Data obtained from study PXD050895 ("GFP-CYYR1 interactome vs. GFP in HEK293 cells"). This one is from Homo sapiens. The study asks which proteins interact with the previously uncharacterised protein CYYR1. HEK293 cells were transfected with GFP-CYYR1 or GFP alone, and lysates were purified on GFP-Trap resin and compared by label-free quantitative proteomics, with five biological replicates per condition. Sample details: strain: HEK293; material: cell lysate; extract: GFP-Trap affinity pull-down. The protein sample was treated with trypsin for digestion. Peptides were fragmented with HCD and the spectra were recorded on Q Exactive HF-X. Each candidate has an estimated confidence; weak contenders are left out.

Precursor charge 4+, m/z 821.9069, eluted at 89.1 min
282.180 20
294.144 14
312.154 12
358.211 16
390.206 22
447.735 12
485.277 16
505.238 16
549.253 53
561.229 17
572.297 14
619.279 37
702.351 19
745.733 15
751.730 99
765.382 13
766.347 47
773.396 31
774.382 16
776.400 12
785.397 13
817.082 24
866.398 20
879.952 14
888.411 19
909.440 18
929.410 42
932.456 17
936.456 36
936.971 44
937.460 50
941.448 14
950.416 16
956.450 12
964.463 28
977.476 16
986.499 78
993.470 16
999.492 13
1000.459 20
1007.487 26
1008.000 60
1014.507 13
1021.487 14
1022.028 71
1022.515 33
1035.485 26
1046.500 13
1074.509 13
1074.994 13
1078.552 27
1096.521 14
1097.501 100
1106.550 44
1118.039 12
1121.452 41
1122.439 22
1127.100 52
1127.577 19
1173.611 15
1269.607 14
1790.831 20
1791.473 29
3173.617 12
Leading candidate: M[Oxidation]KETAENYLGHTAKNAVITVPAYFNDSQR [0.90]
Elemental formula: C143H222N40O47S
Mass error: +1.6 ppm
Bonds covered: 7 of 28
Taxon: Homo sapiens
Observed mass: 3283.598 Da
Order taken from the database: M1-A16, V17-V20, P21-A22, S27-R29
Fragment annotation: 390.206: y3 | 505.238: y4 | 619.279: y5 | 766.347: y6 | 929.410: y7 | 1097.501: y9 | 549.253: y9^2 | 888.411: b16^2